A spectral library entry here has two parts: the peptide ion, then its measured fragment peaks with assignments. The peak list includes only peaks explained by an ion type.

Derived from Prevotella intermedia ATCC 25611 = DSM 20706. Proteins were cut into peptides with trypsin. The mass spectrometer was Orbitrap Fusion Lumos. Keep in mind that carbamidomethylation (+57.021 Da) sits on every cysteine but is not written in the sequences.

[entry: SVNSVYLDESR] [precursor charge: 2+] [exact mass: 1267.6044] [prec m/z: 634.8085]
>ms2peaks
87.055, 26 [immonium N];
136.076, 129 [immonium Y];
159.113, 999 [a2];
169.097, 24 [b2-H2O];
175.119, 108 [y1];
187.107, 244 [b2];
202.082, 29 [int(NS)];
235.144, 24 [int(VY-CO)];
262.151, 161 [y2];
263.139, 25 [int(VY)];
283.140, 27 [b3-H2O];
284.124, 90 [b3-NH3];
301.151, 41 [b3];
370.172, 52 [b4-H2O];
371.155, 26 [b4-NH3];
391.194, 142 [y3];
488.210, 29 [y4-H2O];
506.221, 93 [y4];
1065.491, 65 [y9-NH3];
1082.508, 577 [y9]
Assignment confidence: near certain

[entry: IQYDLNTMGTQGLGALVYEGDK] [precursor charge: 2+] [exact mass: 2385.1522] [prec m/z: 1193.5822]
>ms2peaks
129.102, 147 [y1-H2O];
130.086, 71 [y1-NH3];
136.075, 134 [immonium Y];
147.113, 114 [y1];
216.098, 79 [int(NT)];
225.124, 133 [b2-NH3];
228.135, 87 [int(LN)];
242.150, 791 [b2];
262.140, 113 [y2];
279.098, 144 [int(YD)];
292.130, 61 [int(QY)];
301.150, 66 [y3-H2O];
319.162, 520 [y3];
329.183, 77 [int(LNT)];
341.220, 57 [int(GALV)];
355.234, 53 [int(LGAL)];
392.182, 116 [int(YDL)];
405.212, 87 [b3];
407.156, 120 [int(QYD)];
430.193, 130 [y4-H2O];
448.205, 342 [y4];
465.162, 101 [int(YEGD)];
502.230, 60 [b4-H2O];
520.241, 283 [b4];
605.329, 74 [a5];
611.268, 999 [y5];
633.324, 89 [b5];
710.336, 437 [y6];
823.420, 308 [y7];
894.457, 172 [y8];
951.479, 571 [y9];
1064.560, 107 [y10];
1119.513, 56 [b10-H2O];
1121.585, 480 [y11];
1232.624, 137 [y12-NH3];
1249.649, 62 [y12];
1350.682, 95 [y13];
1407.710, 377 [y14];
1538.752, 167 [y15];
1639.791, 85 [y16];
1736.818, 98 [y17-NH3];
1753.853, 110 [y17]
Assignment confidence: near certain

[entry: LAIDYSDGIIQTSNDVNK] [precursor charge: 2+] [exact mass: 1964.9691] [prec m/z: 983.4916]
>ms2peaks
129.102, 175 [y1-H2O];
136.076, 289 [immonium Y];
147.113, 129 [y1];
157.133, 525 [a2];
185.128, 969 [b2];
229.118, 224 [int(ID)];
242.150, 109 [int(IQ)];
244.129, 101 [y2-NH3];
251.103, 251 [int(YS)];
260.088, 77 [int(SDG)];
261.156, 520 [y2];
279.098, 212 [int(DY)];
286.140, 105 [int(DGI)];
298.213, 134 [b3];
300.155, 381 [int(AID)];
317.109, 155 [int(SND)];
348.120, 104 [int(DYS-H2O)];
360.224, 221 [y3];
366.130, 136 [int(DYS)];
373.172, 142 [int(SDGI)];
392.182, 378 [int(IDY)];
413.240, 380 [b4];
418.157, 200 [int(TSND)];
463.219, 305 [int(AIDY)];
475.252, 202 [y4];
589.295, 275 [y5];
659.301, 128 [y6-NH3];
676.326, 585 [y6];
760.348, 103 [b7-H2O];
777.374, 802 [y7];
835.382, 201 [b8];
887.421, 193 [y8-H2O];
888.407, 540 [y8-NH3];
905.432, 527 [y8];
948.466, 94 [b9];
1001.496, 90 [y9-NH3];
1018.515, 999 [y9];
1131.597, 102 [y10];
1188.620, 489 [y11];
1303.648, 306 [y12];
1373.662, 92 [y13-NH3];
1390.678, 457 [y13];
1553.742, 193 [y14];
1668.766, 225 [y15]
Assignment confidence: near certain

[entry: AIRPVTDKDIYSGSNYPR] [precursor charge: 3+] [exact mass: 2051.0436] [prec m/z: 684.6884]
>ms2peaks
136.075, 216 [immonium Y];
157.133, 85 [a2];
175.118, 72 [y1];
201.123, 105 [int(VT)];
229.118, 38 [int(DI)];
244.128, 43 [int(DK)];
255.145, 68 [y2-NH3];
272.171, 89 [y2];
341.229, 186 [b3];
489.771, 334 [b9-H2O++];
498.777, 839 [b9++];
509.354, 42 [a5];
537.350, 117 [b5];
549.277, 60 [y4];
555.320, 146 [b10++];
636.310, 86 [y5];
638.397, 114 [b6];
650.320, 39 [y11++];
678.682, 46 [p-H2O+++];
693.330, 409 [y6];
753.424, 426 [b7];
762.349, 37 [y7-H2O];
780.362, 984 [y7];
881.517, 121 [b8];
925.412, 45 [y8-H2O];
943.425, 999 [y8];
996.546, 297 [b9];
1056.508, 223 [y9];
1171.535, 186 [y10]
Assignment confidence: near certain

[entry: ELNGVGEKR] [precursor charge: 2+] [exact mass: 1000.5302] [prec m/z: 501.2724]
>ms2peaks
84.080, 303 [immonium K-NH3];
86.096, 254 [immonium L/I];
102.055, 129 [a1];
172.071, 96 [int(NG)];
175.119, 407 [y1];
215.139, 999 [a2];
225.123, 186 [b2-H2O];
243.134, 230 [b2];
303.214, 455 [y2];
323.187, 290 [y6++];
339.166, 139 [b3-H2O];
396.188, 200 [b4-H2O];
489.278, 788 [y4];
492.267, 376 [p-H2O++];
492.762, 439 [p-NH3++];
588.346, 195 [y5];
645.368, 461 [y6];
742.385, 125 [y7-NH3];
759.410, 623 [y7]
Assignment confidence: near certain